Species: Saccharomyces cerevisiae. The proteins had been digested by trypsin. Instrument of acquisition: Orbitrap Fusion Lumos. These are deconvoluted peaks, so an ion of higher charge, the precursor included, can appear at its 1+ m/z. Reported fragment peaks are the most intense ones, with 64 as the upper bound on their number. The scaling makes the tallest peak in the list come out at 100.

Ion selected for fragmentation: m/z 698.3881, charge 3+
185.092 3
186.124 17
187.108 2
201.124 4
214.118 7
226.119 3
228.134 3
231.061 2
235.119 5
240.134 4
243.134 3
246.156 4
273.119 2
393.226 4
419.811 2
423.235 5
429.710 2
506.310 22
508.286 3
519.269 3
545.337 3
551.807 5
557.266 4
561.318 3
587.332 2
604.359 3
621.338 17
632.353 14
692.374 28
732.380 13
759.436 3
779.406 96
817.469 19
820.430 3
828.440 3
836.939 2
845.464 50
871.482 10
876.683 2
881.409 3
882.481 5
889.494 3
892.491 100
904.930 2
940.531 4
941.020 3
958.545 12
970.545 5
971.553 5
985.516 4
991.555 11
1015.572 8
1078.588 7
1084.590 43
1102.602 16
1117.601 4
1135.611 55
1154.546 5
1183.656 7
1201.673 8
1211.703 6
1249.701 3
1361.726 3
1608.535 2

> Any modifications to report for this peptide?
No.

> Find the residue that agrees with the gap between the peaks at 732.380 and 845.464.
Gap of 113.084 observed, consistent with residue mass 113.084 for leucine or isoleucine (L/I).

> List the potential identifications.
NVPHLGNIIGSVLSADIFAR 0.99

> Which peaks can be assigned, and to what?
y2 at 246.16, y3 at 393.23, y4 at 506.31, y5 at 621.34, y6 at 692.37, y7 at 779.41, y8 at 892.49, y9 at 991.56, y10 at 1078.59, y11 at 1135.61, y18(2+) at 940.53, b2 at 214.12, b5 at 561.32, b7 at 732.38, b8 at 845.46, b8(2+) at 423.24, b9 at 958.55, b10 at 1015.57, b10(2+) at 508.29, b11 at 1102.60, b11(2+) at 551.81, b12 at 1201.67, y11-H2O at 1117.60, b8-NH3 at 828.44, b11-H2O at 1084.59, b12-H2O at 1183.66, a2 at 186.12, a8 at 817.47, int. SV at 187.11, int. LS at 201.12, int. NI at 228.13, int. PH at 235.12, int. PHLGN at 519.27, int. PHLGNI at 632.35

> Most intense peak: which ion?
m/z 892.491 corresponds to y8, i.e. the last 8 residues (LSADIFAR), charge 1+.